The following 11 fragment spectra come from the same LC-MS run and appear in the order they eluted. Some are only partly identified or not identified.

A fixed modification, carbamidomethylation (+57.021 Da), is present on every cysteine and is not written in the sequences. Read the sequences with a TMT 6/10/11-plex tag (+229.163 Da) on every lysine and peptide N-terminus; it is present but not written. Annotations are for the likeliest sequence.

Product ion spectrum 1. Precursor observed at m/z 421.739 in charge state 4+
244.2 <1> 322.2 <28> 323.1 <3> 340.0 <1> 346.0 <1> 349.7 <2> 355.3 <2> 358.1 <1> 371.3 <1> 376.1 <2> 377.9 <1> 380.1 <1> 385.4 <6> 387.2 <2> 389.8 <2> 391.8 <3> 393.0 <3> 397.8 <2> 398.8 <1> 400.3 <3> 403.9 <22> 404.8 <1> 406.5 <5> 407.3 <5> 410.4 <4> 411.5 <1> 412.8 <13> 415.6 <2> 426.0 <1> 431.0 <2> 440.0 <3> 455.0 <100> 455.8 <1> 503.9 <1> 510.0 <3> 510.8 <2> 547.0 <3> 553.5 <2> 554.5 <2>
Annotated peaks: nothing assigned
Candidate: no reliable match

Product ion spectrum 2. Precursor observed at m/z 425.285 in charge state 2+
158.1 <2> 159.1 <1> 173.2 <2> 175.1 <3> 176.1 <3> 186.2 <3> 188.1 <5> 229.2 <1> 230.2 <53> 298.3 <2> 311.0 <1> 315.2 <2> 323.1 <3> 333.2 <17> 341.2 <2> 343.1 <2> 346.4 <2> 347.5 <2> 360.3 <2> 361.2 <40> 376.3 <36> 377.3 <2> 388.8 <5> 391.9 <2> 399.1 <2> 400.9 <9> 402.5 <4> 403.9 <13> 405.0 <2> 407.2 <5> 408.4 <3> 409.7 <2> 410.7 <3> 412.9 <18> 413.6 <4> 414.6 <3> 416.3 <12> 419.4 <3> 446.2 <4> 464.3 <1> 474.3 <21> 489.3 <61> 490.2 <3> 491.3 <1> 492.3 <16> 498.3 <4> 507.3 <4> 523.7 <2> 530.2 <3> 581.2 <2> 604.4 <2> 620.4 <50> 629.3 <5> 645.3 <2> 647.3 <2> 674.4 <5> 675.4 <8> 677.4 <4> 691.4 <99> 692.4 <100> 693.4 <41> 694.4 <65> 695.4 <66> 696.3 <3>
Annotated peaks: nothing assigned
Candidate: none found

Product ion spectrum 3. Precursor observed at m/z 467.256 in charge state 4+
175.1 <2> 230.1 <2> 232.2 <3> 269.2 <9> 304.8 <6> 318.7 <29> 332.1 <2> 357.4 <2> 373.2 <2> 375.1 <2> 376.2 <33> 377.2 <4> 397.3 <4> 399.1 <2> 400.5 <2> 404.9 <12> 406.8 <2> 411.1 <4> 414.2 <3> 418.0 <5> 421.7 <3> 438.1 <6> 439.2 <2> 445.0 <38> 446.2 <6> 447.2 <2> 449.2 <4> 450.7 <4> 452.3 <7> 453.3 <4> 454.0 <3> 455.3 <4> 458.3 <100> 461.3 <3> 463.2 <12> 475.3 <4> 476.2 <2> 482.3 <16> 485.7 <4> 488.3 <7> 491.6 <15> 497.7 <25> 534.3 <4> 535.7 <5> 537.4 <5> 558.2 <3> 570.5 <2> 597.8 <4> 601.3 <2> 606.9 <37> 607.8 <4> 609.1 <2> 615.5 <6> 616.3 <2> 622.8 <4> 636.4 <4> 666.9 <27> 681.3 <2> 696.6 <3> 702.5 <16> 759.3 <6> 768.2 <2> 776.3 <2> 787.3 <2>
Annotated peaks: nothing assigned
Candidate: no confident match

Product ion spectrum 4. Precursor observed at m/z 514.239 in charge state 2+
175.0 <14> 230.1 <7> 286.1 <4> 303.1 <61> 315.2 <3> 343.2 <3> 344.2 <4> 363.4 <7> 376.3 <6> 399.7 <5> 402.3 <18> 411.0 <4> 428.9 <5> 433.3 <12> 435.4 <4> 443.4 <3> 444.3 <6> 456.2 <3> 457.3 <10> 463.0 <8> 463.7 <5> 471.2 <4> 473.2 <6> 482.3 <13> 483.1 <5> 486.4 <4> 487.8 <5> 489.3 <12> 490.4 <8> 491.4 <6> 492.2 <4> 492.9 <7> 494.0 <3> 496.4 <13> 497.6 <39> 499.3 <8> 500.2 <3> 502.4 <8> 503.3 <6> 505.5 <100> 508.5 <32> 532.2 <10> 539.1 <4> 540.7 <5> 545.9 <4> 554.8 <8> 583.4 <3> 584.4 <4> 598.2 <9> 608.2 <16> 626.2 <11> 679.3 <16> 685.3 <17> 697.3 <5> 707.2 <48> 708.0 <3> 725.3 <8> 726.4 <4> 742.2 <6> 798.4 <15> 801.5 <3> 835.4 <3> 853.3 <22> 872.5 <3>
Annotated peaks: nothing assigned
Candidate: none found

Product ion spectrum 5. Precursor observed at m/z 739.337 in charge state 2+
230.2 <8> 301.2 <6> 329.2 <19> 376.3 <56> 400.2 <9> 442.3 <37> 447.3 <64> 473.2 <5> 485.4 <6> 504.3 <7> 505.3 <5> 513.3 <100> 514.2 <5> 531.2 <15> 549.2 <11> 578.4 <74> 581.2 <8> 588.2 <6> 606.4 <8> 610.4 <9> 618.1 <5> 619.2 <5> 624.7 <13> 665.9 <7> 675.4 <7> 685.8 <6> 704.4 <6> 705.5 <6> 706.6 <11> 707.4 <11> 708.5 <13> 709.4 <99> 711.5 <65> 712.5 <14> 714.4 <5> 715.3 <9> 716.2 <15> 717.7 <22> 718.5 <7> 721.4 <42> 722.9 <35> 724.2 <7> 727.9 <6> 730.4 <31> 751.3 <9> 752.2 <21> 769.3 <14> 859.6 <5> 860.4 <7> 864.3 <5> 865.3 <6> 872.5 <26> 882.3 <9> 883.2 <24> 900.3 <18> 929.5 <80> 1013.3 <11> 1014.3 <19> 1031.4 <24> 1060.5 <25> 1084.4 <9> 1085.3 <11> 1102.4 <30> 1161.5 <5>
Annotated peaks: nothing assigned
Candidate: no confident match

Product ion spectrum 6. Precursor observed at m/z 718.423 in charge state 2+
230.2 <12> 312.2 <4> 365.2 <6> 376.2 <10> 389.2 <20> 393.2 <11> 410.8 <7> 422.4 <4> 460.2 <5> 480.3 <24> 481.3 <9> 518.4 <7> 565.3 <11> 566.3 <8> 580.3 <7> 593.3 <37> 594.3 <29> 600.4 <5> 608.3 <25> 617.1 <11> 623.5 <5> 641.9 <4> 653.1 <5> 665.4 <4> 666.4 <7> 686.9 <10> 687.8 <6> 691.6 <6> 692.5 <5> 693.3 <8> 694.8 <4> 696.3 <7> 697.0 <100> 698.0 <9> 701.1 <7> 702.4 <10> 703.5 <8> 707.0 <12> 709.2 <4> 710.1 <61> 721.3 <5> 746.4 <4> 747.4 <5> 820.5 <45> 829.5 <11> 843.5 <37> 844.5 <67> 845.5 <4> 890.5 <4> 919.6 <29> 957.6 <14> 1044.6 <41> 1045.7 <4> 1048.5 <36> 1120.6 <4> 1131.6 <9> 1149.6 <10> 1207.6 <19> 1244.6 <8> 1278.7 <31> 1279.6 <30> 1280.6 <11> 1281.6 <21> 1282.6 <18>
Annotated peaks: y1 = 376.2, y5++ = 422.4, b2 = 480.3, b2 13C = 481.3, y2-H2O = 518.4, a3 = 565.3, b3 = 593.3, y4 = 746.4, y5 = 843.5
Candidate: SYLPPLCK
Match probability: 40%
Close rivals: other, probability 60%

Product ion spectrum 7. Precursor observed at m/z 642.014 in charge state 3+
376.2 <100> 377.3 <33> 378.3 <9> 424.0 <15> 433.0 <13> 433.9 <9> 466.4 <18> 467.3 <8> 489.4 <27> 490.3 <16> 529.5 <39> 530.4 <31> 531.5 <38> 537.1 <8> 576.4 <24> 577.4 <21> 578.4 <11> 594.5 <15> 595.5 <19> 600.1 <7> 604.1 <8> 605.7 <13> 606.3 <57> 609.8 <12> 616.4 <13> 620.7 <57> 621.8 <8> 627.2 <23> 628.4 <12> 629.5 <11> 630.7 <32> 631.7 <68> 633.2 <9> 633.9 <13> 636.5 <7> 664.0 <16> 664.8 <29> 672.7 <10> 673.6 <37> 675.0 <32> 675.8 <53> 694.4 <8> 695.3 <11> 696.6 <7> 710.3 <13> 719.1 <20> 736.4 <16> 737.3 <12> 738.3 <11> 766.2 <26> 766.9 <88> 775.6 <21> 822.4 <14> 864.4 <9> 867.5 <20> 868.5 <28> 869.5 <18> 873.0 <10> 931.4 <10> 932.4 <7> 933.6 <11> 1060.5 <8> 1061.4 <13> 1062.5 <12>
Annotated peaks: y1 = 376.2, y1 13C = 377.3, y5++ = 433.0, b6++ = 466.4, y2 = 489.4, y3 = 576.4, b9++ = 675.0, y4 = 736.4, y5 = 864.4, b6 = 931.4, b6 13C = 932.4, b7 = 1060.5
Candidate: LSCLDLEQCSLK
Match probability: 85%
Close rivals: other, probability 15%

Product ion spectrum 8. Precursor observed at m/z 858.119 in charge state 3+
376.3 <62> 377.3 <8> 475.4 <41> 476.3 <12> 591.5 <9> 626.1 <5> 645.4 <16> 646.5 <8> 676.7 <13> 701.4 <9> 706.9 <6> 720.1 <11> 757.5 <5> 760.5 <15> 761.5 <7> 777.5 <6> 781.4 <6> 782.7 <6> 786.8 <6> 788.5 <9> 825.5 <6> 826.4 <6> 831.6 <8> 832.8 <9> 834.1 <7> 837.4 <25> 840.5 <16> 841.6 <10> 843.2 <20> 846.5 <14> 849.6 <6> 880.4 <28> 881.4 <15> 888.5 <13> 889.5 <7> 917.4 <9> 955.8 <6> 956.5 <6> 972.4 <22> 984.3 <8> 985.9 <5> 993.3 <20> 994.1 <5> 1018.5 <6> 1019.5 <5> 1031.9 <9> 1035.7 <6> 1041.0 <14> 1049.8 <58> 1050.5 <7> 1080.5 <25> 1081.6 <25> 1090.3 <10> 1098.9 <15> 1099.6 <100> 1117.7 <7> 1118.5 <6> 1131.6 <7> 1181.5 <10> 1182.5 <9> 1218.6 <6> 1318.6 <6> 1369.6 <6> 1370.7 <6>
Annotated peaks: nothing assigned
Candidate: unknown

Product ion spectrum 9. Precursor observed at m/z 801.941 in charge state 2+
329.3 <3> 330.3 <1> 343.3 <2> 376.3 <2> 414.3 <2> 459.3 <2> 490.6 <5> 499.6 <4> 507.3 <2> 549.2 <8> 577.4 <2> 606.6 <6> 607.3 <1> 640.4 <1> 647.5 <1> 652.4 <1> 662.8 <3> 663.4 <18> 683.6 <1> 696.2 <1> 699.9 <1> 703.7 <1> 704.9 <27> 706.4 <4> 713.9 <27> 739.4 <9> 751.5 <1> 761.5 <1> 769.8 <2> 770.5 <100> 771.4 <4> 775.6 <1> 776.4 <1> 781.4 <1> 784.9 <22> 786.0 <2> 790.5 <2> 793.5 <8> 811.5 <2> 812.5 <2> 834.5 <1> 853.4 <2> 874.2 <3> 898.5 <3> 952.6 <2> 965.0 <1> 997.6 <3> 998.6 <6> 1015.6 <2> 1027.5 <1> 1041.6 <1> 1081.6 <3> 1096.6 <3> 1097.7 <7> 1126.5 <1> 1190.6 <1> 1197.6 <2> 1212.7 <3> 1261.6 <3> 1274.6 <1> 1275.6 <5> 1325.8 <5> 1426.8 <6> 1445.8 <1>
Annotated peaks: nothing assigned
Candidate: no confident match

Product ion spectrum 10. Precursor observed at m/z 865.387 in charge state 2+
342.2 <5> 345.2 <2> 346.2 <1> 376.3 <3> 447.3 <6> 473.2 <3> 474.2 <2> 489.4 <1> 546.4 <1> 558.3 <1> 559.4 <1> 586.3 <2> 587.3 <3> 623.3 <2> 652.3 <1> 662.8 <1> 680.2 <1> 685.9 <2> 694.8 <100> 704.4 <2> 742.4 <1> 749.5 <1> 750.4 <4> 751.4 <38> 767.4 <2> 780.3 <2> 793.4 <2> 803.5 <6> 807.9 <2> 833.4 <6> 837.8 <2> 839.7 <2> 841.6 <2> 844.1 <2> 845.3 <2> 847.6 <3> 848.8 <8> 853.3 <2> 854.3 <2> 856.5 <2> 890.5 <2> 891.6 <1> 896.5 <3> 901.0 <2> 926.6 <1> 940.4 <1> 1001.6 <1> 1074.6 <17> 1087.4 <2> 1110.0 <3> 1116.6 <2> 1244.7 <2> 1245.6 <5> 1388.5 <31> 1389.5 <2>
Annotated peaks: nothing assigned
Candidate: no reliable match

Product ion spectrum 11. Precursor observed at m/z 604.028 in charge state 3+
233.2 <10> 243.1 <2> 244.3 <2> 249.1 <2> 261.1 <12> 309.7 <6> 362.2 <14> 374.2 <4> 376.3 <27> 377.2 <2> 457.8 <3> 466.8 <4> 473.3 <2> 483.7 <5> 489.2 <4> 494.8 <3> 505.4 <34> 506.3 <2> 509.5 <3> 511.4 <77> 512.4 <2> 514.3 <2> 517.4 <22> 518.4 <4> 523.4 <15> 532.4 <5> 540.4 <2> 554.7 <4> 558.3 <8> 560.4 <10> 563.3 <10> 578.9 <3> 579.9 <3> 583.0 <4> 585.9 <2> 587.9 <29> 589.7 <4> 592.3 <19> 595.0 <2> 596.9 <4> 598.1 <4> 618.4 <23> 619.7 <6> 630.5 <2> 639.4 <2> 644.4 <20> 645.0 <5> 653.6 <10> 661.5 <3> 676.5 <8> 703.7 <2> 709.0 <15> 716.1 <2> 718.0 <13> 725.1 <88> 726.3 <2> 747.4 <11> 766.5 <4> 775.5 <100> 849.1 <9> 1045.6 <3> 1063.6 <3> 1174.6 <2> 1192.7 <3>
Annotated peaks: nothing assigned
Candidate: unknown

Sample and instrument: Origin (species): Homo sapiens. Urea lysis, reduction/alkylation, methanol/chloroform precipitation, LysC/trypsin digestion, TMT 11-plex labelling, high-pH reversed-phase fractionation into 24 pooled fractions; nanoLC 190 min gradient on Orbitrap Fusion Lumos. Conditions of this sample: run type: fraction series; strain: Jurkat; material: cells; health: T-cell acute lymphoblastic leukemia cell line; time: 4 hours; tmt channels: vehicle (DMSO) x3, ALV1 1 µM, ALV2 1 µM; fraction: 5. The digestion used trypsin. The mass spectrometer used was Orbitrap Fusion Lumos, with CID as the fragmentation method. Fragment tolerance: 0.5 m/z.